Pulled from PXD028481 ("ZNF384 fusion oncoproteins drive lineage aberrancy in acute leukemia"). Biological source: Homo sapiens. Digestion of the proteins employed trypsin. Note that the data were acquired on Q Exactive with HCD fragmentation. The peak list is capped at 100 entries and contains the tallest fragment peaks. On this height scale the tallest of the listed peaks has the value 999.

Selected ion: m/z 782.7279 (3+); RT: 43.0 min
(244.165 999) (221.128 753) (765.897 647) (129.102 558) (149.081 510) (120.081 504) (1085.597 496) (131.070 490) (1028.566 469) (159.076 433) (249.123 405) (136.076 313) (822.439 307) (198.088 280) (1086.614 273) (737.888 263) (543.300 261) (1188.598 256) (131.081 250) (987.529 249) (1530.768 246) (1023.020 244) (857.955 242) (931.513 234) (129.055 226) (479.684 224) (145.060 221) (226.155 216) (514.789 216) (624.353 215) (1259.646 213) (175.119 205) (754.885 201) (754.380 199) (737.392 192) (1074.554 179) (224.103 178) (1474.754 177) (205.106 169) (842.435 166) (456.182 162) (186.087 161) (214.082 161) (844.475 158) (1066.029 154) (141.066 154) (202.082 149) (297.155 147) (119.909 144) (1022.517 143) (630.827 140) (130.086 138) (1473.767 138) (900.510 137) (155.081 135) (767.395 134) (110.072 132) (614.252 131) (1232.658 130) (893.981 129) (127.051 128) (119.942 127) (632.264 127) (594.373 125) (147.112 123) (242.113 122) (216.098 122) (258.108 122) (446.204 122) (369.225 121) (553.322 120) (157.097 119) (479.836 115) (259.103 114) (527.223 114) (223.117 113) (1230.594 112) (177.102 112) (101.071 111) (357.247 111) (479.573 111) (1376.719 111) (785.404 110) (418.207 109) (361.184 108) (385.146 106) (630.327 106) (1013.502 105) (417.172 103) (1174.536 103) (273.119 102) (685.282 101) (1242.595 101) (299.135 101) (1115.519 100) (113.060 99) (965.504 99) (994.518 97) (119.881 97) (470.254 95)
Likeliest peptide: ASGSGGGSAALGPSGFGPSGGSGTKLPK
Reliability: very strong, 99%
Other possibilities: none in contention
Formula: C99H160N30O36
Error: +0.3 ppm
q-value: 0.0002
Protein: Bromodomain-containing protein 2 (BRD2, P25440)
Residues: 590-617
Precursor neutral mass: 2345.162 Da
Peaks accounted for: y2 (244.165), y17++ (765.897), y1-H2O (129.102), F immonium (120.081), y12 (1085.597), y11 (1028.566), b2 (159.076), y18++ (822.439), b3-H2O (198.088), y16++ isotope (737.888), y12++ (543.300), a2 (131.081), y17 (1530.768), y24++ isotope (1023.020), y19++ (857.955), y10 (931.513), int. SG (145.060), y2-H2O (226.155), y11++ (514.789), y16++ (737.392), int. GPS-H2O (224.103), b7-H2O (456.182), y9 (844.475), y25++ (1066.029), b2-H2O (141.066), int. GSG (202.082), y24++ (1022.517), y1-NH3 (130.086), y16 (1473.767), int. GP (155.081), b9-H2O (614.252), y13 (1232.658), int. SG-H2O (127.051), b9 (632.264), y1 (147.112), int. GPS (242.113), b3 (216.098), int. PSGFG (446.204), int. GSGG (259.103), y3 (357.247), y15 (1376.719), y24-H2O++ (1013.502), b6 (417.172), int. GGSA (273.119), b10-H2O (685.282), int. GPSG (299.135), y22++ (965.504)